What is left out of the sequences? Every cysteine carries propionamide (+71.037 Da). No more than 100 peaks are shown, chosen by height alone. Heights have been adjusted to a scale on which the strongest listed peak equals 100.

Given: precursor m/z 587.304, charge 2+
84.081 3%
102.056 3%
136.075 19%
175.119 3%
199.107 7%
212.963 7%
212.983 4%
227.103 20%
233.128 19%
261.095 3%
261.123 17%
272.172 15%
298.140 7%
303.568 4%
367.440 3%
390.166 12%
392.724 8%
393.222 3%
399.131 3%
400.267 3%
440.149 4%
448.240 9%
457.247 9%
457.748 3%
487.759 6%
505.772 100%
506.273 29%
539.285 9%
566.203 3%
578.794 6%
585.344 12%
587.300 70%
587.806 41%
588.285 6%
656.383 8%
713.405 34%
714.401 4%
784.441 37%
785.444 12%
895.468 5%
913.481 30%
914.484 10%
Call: YPEAGAGQKPR
Reliability: 99%
Close rivals: nothing close
Monoisotopic mass: 1172.5938 Da
Backbone bonds with an ion: 9 of 10
Protein: Glutamyl aminopeptidase (ENPEP, Q32LQ0)
Protein positions: 916-926
Organism: Bos taurus
Neutral mass: 1172.593 Da
Residues the ladder does not order: G7-Q8
Ion assignments: 84.081 (imm(K-NH3)); 102.056 (imm(E)); 136.075 (imm(Y)); 175.119 (y1); 199.107 (int(PE-CO)); 227.103 (int(PE)); 233.128 (a2); 261.123 (b2); 272.172 (y2); 298.140 (int(PEA)); 390.166 (b3); 392.724 (y8++); 393.222 (y8++ iso1); 400.267 (y3); 448.240 (y9-H2O++); 457.247 (y9++); 457.748 (y9++ iso1); 505.772 (y10++); 506.273 (y10++ iso1); 578.794 (precursor-NH3++); 585.344 (y5); 587.300 (precursor++); 587.806 (precursor++ iso1); 656.383 (y6); 713.405 (y7); 784.441 (y8); 785.444 (y8 iso1); 895.468 (y9-H2O); 913.481 (y9); 914.484 (y9 iso1)

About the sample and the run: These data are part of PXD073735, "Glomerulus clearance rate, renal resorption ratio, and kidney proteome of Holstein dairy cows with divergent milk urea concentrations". The sample was obtained from Bos taurus. Peptides were produced with trypsin as the protease. MS used: Q Exactive HF.